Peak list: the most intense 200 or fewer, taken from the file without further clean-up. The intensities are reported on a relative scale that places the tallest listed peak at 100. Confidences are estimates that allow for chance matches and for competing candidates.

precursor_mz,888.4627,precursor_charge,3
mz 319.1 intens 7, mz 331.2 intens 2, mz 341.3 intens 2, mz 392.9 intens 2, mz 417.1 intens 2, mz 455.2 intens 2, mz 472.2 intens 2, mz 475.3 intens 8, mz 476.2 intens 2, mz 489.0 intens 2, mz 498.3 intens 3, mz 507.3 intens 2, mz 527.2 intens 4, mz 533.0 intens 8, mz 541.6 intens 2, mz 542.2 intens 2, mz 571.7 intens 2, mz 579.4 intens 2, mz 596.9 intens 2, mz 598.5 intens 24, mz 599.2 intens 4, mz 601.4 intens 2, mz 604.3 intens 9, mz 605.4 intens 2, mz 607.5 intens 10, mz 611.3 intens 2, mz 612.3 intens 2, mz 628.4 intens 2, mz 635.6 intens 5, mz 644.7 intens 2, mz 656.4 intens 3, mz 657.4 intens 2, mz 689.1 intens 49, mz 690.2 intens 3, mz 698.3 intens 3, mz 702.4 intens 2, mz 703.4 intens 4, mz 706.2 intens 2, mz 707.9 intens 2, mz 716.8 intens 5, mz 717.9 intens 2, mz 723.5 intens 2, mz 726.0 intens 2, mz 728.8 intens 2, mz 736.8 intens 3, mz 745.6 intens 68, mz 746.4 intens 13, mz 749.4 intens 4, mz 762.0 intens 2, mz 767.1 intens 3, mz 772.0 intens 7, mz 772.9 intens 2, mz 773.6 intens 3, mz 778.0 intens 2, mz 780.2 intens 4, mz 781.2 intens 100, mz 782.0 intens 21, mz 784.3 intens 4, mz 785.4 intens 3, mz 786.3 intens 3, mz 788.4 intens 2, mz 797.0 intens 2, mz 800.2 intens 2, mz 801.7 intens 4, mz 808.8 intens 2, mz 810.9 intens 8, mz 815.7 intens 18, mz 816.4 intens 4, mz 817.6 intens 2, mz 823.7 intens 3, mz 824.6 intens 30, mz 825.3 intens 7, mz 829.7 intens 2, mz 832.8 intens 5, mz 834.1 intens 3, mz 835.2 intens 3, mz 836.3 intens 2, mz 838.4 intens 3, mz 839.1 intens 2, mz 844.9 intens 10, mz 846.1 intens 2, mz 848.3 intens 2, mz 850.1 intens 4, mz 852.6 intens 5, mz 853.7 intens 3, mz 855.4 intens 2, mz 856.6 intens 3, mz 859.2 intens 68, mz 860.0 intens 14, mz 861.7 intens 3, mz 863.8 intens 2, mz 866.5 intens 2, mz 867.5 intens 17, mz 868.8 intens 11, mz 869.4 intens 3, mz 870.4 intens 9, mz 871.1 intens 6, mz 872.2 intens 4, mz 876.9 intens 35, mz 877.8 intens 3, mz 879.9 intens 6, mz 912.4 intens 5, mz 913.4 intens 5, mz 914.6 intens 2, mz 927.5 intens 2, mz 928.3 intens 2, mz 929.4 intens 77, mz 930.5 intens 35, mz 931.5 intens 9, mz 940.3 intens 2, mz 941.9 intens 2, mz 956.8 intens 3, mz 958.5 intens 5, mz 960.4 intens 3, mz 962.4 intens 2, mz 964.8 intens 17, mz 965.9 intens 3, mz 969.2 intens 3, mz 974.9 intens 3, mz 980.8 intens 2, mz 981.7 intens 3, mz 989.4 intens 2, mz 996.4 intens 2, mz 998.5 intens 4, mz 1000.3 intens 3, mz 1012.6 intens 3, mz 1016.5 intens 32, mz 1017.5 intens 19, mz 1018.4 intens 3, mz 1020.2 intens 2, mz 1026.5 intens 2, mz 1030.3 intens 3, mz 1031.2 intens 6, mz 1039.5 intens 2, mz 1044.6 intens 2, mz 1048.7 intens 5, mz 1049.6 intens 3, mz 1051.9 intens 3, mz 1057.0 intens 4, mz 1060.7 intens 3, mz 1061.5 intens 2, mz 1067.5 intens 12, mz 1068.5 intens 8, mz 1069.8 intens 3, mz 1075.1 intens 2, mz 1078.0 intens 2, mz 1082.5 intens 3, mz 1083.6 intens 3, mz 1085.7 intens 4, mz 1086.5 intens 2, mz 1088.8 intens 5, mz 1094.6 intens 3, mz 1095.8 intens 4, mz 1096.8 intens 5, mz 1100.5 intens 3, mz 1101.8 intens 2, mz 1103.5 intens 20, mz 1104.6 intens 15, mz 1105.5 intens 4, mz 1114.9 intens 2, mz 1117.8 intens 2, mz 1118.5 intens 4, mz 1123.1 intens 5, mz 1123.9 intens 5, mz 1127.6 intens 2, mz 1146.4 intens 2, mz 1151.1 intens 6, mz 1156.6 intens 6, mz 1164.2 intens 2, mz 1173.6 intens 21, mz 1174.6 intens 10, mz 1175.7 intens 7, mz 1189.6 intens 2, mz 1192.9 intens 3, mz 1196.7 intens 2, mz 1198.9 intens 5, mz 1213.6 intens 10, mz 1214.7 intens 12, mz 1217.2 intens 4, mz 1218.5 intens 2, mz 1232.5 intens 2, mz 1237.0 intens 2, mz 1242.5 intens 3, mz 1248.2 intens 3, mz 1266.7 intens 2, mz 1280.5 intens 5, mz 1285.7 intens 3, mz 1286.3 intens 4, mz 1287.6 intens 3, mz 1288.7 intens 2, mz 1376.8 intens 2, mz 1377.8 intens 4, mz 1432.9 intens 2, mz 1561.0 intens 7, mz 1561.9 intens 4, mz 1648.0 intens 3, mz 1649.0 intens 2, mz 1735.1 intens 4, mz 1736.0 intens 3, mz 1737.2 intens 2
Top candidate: [TMT6plex]-TPVEGAQTSIYLASSPEVEGVSGR
Match confidence: near certain
Molecular formula: C112[13C]4H188N29[15N]O41
Calculated mass: 2662.3653 Da
Precursor error: +0.4 ppm
Share of listed intensity explained: 50%
Protein's organism: Homo sapiens
Order not fixed by the main ion series: P2-E4, G5-Q7, T8-S9, P16-E17, G20-V21, S22-R24
Peak labels: 319.1 is y(3) +SGR | 475.3 is y(5) +GV | 604.3 is y(6) +E | 703.4 is y(7) +V | 929.4 is y(9) +PE | 1016.5 is y(10) +S | 1103.5 is y(11) +S | 1287.6 is y(13) +LA | 876.9 is y(17)++ | 331.2 is b(1) +[TMT6plex]-T | 656.4 is b(4) +PVE | 1100.5 is b(9) | 1213.6 is b(10) +I | 607.5 is b(10)++ | 1376.8 is b(11) +Y | 689.1 is b(11)++ | 745.6 is b(12)++ +L | 1561.0 is b(13) +A | 781.2 is b(13)++ | 1648.0 is b(14) +S | 824.6 is b(14)++ | 867.5 is y(17)-H2O++ | 815.7 is b(14)-H2O++ | 859.2 is b(15)-H2O++ | 476.2 is y(5) isotope | 605.4 is y(6) isotope | 930.5 is y(9) isotope | 1017.5 is y(10) isotope | 1104.6 is y(11) isotope | 1288.7 is y(13) isotope | 1561.9 is b(13) isotope | 1649.0 is b(14) isotope

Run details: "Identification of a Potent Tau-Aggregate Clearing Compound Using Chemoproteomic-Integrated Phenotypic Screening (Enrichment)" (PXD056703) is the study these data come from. The sample is from Homo sapiens. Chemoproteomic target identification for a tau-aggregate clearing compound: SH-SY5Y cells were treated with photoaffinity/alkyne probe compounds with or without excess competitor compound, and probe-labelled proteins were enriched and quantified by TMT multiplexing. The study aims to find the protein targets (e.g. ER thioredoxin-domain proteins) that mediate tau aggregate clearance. Live SH-SY5Y cells treated with probe (5 µM) ± competitor (25 µM) 30 min; lysis, CuAAC click to biotin-azide, MeOH/CHCl3 precipitation, reduction/alkylation, streptavidin enrichment, on-bead trypsin digestion, TMT labelling, fractionation; Orbitrap Fusion Lumos. Recorded for this sample: strain: SH-SY5Y; material: cell lysate; extract: streptavidin enrichment of probe-labelled proteins. Digestion of the proteins employed trypsin. Acquisition: CID on Orbitrap Fusion Lumos. Expect fragment mass errors of up to 0.5 m/z.